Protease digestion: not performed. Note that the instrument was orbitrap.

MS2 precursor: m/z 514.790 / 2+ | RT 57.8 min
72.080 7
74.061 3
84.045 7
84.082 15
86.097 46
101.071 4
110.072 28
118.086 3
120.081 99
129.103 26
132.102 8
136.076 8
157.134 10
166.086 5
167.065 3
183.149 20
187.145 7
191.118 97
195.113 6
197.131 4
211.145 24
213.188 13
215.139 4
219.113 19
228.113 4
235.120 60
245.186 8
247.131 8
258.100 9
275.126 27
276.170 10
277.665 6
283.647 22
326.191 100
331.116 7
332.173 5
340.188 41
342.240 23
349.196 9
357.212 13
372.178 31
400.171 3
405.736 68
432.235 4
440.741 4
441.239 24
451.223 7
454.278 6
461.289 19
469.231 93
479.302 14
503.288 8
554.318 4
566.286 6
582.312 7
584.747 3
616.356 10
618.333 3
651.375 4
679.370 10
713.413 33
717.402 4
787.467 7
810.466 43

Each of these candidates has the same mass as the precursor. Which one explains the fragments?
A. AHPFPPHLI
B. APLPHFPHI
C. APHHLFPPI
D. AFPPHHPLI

Candidate D.

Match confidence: secure
What each peak is: 86.097 -> imm(L/I); 110.072 -> imm(H); 120.081 -> imm(F); 132.102 -> y1; 183.149 -> int(PL-CO); 191.118 -> a2; 195.113 -> int(PP); 211.145 -> int(PL); 219.113 -> b2; 235.120 -> int(PH); 245.186 -> y2; 247.131 -> int(HH-CO); 275.126 -> int(HH); 332.173 -> int(PPH); 342.240 -> y3; 357.212 -> y6^2; 372.178 -> int(PHH); 405.736 -> y7^2; 461.289 -> y4-H2O; 469.231 -> int(PPHH); 479.302 -> y4; 566.286 -> int(PPHHP); 616.356 -> y5; 679.370 -> int(PPHHPL); 713.413 -> y6; 810.466 -> y7